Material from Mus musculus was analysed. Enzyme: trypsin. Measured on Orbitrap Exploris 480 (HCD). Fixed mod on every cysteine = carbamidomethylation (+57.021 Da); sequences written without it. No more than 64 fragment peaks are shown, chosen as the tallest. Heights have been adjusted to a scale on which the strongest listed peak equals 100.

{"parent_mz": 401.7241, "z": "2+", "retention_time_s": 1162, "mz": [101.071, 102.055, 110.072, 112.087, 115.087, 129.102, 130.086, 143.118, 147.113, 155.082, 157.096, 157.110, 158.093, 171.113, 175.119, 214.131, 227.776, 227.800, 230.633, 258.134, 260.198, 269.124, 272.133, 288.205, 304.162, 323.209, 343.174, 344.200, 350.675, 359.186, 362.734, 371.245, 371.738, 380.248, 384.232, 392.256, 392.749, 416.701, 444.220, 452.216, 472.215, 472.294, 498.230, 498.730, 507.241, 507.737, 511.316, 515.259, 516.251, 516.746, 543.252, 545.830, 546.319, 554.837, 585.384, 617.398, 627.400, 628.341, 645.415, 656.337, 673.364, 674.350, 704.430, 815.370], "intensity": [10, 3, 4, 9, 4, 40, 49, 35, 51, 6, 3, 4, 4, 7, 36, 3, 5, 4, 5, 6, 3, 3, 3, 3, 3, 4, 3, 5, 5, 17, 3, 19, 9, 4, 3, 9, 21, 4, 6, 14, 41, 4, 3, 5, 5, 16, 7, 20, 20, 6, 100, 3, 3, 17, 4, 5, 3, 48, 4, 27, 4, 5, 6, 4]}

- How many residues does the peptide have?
  7 residues.

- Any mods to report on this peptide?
  None to report.

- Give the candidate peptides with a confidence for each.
  GREEAIK
Conf.: 0.90

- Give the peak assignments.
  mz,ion
102.06,E immonium
112.09,R-NH3 immonium
129.10,y1-H2O+
130.09,y1-NH3+
147.11,y1+
214.13,b2+
260.20,y2+
272.13,b5++
343.17,b3+
444.22,a4+
472.22,b4+
515.26,a5+
543.25,b5+
628.34,a6+
656.34,b6+

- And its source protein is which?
  Myosin-11 (Myh11, O08638), residues 1639 to 1645.

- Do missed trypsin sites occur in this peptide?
  1, after R2.

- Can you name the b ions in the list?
  b2, b3, b4, b5 and b6.

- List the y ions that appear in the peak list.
  y1 and y2.